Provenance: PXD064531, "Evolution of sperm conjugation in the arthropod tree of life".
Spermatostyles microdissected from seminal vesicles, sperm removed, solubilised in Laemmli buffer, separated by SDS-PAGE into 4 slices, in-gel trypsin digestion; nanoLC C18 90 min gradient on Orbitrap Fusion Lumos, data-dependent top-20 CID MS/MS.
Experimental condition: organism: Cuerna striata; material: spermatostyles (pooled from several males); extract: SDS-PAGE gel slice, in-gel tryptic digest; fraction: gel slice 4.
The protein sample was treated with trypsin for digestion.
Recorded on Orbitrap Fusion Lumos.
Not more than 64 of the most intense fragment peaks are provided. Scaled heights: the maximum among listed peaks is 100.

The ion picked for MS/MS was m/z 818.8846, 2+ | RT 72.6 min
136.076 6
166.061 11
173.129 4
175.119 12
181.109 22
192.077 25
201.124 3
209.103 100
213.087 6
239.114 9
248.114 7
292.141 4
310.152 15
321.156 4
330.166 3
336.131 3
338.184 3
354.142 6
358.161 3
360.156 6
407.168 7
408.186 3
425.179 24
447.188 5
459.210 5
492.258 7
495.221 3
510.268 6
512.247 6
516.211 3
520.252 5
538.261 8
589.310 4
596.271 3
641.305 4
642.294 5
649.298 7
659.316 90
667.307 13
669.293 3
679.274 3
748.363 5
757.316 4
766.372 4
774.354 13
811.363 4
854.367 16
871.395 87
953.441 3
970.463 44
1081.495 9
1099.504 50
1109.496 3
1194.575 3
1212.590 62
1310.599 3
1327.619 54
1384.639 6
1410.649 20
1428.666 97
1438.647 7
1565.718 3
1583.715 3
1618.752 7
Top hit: AHTDIEVPDFSSYR
Confidence: very high
Mods: none
Calculated monoisotopic mass: 1635.7529 Da
Error: +1.1 ppm
Explained intensity: 88%
Neutral mass: 1635.755 Da
Fragment matches: 136.08 (imm Y); 175.12 (y1); 181.11 (a2); 209.10 (b2); 213.09 (internal-PD); 239.11 (internal-HT); 292.14 (b3-18); 310.15 (b3); 321.16 (y2-17); 330.17 (internal-TDI); 336.13 (internal-HTD-18); 338.18 (y2); 354.14 (internal-HTD); 358.16 (internal-DIE); 360.16 (internal-PDF); 407.17 (b4-18); 408.19 (y3-17); 425.18 (b4); 447.19 (internal-PDFS); 459.21 (internal-TDIE); 495.22 (y4-17); 510.27 (a5); 512.25 (y4); 520.25 (b5-18); 538.26 (b5); 641.31 (y5-18); 642.29 (y5-17); 649.30 (b6-18); 659.32 (y5); 667.31 (b6); 748.36 (b7-18); 757.32 (y6-17); 766.37 (b7); 854.37 (y7-17); 871.40 (y7); 953.44 (y8-17); 970.46 (y8); 1081.50 (y9-18); 1099.50 (y9); 1194.58 (y10-18); 1212.59 (y10); 1310.60 (y11-17); 1327.62 (y11); 1410.65 (y12-18); 1428.67 (y12); 1565.72 (y13)